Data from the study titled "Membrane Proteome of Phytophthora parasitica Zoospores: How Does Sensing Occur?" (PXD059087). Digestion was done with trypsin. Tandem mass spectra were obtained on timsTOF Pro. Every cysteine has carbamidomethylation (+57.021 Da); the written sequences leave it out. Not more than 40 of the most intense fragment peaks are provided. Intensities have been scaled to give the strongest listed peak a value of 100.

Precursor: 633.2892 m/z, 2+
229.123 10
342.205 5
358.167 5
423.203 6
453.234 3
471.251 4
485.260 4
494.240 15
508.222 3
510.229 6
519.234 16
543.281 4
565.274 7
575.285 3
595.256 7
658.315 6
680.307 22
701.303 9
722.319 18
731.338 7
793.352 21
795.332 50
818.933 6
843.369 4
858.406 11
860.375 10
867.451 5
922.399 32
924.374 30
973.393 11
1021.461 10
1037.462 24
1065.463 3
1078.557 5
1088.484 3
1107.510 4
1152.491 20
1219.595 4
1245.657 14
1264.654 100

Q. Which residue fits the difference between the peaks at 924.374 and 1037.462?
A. gap=113.088; residue=leucine or isoleucine (L/I); residue mass=113.084

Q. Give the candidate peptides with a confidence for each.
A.
  IDLEDDAAM(ox)TR (0.99)

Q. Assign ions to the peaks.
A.
795.332 y7
924.374 y8
1037.462 y9
680.307 y6
1152.491 y10
519.234 y9++
494.240 y4
860.375 y8-CH4SO
701.303 b6
565.274 y5
731.338 y7-CH4SO
510.229 y9-H2O++
423.203 y3
342.205 b3
843.369 b8
471.251 b4
453.234 b4-H2O
1088.484 y10-CH4SO